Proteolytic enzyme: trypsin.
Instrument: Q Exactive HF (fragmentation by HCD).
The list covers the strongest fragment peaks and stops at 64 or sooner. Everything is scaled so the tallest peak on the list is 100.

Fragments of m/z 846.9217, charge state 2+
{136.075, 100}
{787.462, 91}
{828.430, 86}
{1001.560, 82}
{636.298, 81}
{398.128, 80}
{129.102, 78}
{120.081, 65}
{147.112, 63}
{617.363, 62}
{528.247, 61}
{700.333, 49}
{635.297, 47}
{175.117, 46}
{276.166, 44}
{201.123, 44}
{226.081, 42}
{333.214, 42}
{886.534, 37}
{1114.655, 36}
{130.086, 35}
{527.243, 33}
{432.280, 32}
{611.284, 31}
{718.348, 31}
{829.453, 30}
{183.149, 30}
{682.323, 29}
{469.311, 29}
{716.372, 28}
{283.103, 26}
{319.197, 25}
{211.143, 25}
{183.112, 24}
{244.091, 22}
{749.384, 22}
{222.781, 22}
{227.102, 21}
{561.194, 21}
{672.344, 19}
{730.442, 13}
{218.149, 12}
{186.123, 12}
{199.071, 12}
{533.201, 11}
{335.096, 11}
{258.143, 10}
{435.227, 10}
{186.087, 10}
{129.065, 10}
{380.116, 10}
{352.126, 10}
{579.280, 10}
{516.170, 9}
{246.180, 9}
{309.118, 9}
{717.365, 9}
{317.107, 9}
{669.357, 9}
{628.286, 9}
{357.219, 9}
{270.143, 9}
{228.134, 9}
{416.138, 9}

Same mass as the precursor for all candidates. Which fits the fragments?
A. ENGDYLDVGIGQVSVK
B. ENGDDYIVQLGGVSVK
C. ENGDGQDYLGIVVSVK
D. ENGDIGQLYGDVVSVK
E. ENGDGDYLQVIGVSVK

A, peptide ENGDYLDVGIGQVSVK. The number of matched b and y ions is 12 for A, 8 for B, 6 for C, 6 for D and 6 for E.

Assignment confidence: 0.99
Peaks accounted for:
ion	m/z
y1	147.112
y2	246.180
y3	333.214
y4	432.280
y6	617.363
y7	730.442
y8	787.462
y9	886.534
y10	1001.560
y11	1114.655
b2	244.091
b4	416.138
y1-H2O	129.102
y1-NH3	130.086
y14-H2O^2	716.372
b2-H2O	226.081
b3-H2O	283.103
b4-H2O	398.128
b5-H2O	561.194
GQ internal	186.087
QV internal	228.134
imm Y	136.075